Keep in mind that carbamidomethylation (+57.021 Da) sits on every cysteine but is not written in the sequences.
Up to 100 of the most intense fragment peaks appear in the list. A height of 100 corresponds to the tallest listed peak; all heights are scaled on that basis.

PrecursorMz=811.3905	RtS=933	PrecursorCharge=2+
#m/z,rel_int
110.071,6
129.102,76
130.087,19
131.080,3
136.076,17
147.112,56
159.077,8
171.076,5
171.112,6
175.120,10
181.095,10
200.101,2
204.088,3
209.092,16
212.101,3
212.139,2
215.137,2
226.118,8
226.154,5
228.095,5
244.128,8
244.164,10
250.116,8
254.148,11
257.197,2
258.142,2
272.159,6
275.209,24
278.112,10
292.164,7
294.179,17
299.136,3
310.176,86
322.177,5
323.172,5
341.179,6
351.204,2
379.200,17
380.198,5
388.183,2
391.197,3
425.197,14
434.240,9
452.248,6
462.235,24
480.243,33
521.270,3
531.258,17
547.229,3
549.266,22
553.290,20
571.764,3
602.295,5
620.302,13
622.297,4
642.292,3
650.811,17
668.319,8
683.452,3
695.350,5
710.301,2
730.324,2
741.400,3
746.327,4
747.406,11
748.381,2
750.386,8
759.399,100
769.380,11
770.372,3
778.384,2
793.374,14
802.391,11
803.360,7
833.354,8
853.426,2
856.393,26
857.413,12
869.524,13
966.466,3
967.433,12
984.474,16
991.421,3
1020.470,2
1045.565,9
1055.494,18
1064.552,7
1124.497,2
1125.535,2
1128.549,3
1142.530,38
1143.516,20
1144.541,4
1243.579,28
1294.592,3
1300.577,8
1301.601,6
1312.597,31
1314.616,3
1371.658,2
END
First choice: (pyro)-QPIGTSAQSTDKDYK (near certain)
Mods: cyclisation to pyroglutamate on the N-terminus
Monoisotopic mass: 1620.7631 Da
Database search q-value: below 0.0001
Measured neutral mass: 1620.766 Da
Residues whose order the peaks leave open: Q1-P2
Annotated peaks: 129.102: y(1)-H2O | 130.087: y(1)-NH3 | 131.080: int GT-CO | 136.076: Imm-Y | 147.112: y(1) | 159.077: int GT | 171.112: int IG | 181.095: a(2) | 200.101: int AQ | 209.092: b(2) | 244.128: int DK | 254.148: int IGT-H2O | 272.159: int IGT | 292.164: y(2)-H2O | 294.179: a(3) | 310.176: y(2) | 322.177: b(3) | 351.204: a(4) | 379.200: b(4) | 388.183: int TSAQ | 425.197: y(3) | 452.248: a(5) | 462.235: b(5)-H2O | 480.243: b(5) | 549.266: b(6)-H2O | 553.290: y(4) | 571.764: y(10)²⁺ | 620.302: b(7)-H2O | 622.297: y(11)²⁺ | 642.292: y(12)-NH3²⁺ | 650.811: y(12)²⁺ | 668.319: y(5) | 769.380: y(6) | 802.391: prec-H2O²⁺ | 856.393: y(7) | 966.466: y(8)-H2O | 967.433: y(8)-NH3 | 984.474: y(8) | 1055.494: y(9) | 1142.530: y(10) | 1243.579: y(11) | 1294.592: b(13)-H2O | 1300.577: y(12) | 1312.597: b(13)

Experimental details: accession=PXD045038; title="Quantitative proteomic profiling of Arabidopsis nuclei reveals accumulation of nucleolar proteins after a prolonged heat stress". The sample originates from Arabidopsis thaliana. Recorded for this sample: strain: Col-0; material: seedling nuclei; time: 15-day-old seedlings; medium: MS medium with 1% sucrose; extract: nuclear protein extract. Enzyme used for proteolysis: trypsin. The experiment used Q Exactive Plus as its mass spectrometer.